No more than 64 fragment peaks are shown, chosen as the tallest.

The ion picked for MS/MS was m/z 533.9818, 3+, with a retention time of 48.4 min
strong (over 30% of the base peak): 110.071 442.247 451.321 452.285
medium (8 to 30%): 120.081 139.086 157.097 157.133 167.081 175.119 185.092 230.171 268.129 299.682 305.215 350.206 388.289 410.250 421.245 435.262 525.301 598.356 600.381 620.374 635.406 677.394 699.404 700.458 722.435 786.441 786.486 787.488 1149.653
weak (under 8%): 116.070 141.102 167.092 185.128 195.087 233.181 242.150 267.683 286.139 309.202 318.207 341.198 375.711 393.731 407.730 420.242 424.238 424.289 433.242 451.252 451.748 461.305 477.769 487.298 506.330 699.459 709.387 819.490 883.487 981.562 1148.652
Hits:
  (tmtpro)-FPAGHSVIQLAR 99%
Chemical formula: C67[13C]7H119N19[15N]2O18
Calculated monoisotopic mass: 1598.9218 Da
Mass error: +1.1 ppm
Intensity explained: 41%
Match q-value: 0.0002
Source protein: Chromobox protein homolog 8 (CBX8, Q9HC52)
Position in protein: 241-252
Measured neutral mass: 1598.924 Da
Residues the ladder does not order: P2-A3, Q9-A11
Fragment matches:
175.119  y1
487.298  y4
600.381  y5
699.459  y6
786.486  y7
1148.652  y11
452.285  b1
620.374  b3
677.394  b4
407.730  b5++
451.252  b6++
442.247  b6-H2O++
424.289  a1
110.071  imm H
120.081  imm F
305.215  cleaved tag

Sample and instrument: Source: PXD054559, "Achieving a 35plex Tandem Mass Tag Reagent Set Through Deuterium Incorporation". Organism: Homo sapiens. Recorded for this sample: material: cells. Digested with trypsin. Ion dissociation was performed by HCD.